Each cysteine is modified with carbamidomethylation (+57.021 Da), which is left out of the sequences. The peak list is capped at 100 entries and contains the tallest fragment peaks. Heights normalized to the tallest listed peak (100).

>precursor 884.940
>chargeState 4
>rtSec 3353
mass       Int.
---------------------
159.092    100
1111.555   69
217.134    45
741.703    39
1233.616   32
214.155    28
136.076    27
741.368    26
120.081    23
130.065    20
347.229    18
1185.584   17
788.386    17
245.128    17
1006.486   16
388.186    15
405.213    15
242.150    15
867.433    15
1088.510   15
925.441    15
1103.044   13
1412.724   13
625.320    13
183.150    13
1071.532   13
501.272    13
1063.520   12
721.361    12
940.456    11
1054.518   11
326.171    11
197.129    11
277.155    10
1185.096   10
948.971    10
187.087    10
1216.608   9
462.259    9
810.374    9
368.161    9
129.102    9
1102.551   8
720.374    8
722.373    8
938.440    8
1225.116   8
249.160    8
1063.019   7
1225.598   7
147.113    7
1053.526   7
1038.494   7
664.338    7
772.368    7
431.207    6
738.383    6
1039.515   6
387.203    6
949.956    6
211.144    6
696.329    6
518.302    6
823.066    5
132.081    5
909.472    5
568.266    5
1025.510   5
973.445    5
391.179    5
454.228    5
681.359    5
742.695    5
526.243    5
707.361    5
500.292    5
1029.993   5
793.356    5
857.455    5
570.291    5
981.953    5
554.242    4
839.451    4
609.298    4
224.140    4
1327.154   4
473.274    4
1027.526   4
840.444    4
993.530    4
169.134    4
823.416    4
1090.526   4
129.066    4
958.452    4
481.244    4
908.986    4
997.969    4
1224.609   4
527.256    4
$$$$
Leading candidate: QIYLYGFWPFPLDQNQNPVKYHYYDSLK
Reliability: 0.99
Could also be: -
Formula: C172H234N38O44 | Explained intensity: 80% | Measured neutral mass: 3535.731 Da | Order taken from the database: Q1-I2, F7-W8, Q14-V19, S26-L27
Ion assignments:
147.11	y1
347.23	y3
462.26	y4
625.32	y5
788.39	y6
925.44	y7
1088.51	y8
1216.61	y9
948.97	y15 2+
1006.49	y16 2+
1063.02	y17 2+
1111.56	y18 2+
741.37	y18 3+
1185.10	y19 2+
1233.62	y20 2+
242.15	b2
405.21	b3
518.30	b4
681.36	b5
738.38	b6
1071.53	b8
1412.72	b11
1225.12	b20 2+
129.10	y1-H2O
454.23	y7-H2O 2+
940.46	y15-NH3 2+
997.97	y16-NH3 2+
1102.55	y18-H2O 2+
1103.04	y18-NH3 2+
1224.61	y20-H2O 2+
224.14	b2-H2O
387.20	b3-H2O
388.19	b3-NH3
500.29	b4-H2O
501.27	b4-NH3
664.34	b5-NH3
720.37	b6-H2O
721.36	b6-NH3
867.43	b7-H2O
1053.53	b8-H2O
1054.52	b8-NH3
214.16	a2
169.13	int. PV-CO
183.15	int. PL-CO
197.13	int. PV
211.14	int. PL
217.13	int. PF-CO
245.13	int. PF
249.16	int. IY-CO
277.16	int. IY
326.17	int. PLD
368.16	int. YGF
391.18	int. GFW
431.21	int. FWP
481.24	int. LYGF
554.24	int. YGFW
570.29	int. PFPLD
696.33	int. PLDQNQ
120.08	imm(F)
136.08	imm(Y)
159.09	imm(W)
741.70	y18 3+ M+1
1063.52	y17 2+ M+1

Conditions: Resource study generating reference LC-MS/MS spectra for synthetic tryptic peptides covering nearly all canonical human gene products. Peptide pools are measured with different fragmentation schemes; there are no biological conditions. Peptide fragmentation: HCD. These are synthetic peptides, not a digest.